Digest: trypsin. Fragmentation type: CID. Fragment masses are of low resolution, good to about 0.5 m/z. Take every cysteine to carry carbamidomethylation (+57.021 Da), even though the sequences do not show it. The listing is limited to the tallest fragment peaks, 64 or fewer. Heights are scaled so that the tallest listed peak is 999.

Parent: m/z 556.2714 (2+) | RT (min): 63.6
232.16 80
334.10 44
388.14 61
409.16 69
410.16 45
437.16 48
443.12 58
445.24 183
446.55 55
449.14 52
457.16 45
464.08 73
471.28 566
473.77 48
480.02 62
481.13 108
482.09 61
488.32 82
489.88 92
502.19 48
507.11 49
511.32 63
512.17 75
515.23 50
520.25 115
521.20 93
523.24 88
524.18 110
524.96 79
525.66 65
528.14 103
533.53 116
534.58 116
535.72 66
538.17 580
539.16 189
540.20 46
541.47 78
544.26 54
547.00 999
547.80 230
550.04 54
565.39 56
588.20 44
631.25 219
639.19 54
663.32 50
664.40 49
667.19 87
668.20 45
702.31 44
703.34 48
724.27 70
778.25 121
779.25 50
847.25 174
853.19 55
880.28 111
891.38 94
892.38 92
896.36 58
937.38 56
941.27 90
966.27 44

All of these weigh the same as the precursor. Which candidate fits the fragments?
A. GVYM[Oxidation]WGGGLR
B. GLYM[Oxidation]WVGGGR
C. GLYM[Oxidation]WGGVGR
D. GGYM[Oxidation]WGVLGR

C, i.e. GLYM[Oxidation]WGGVGR.

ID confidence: very high
Identified fragments:
m/z 232.16: y2
m/z 334.10: b3
m/z 388.14: y4
m/z 445.24: y5
m/z 471.28: y8(2+)
m/z 481.13: b4
m/z 528.14: y9(2+)
m/z 547.00: precursor-H2O(2+)
m/z 631.25: y6
m/z 639.19: a5
m/z 667.19: b5
m/z 668.20: b5 iso1
m/z 724.27: b6
m/z 778.25: y7
m/z 779.25: y7 iso1
m/z 880.28: b8
m/z 937.38: b9
m/z 941.27: y8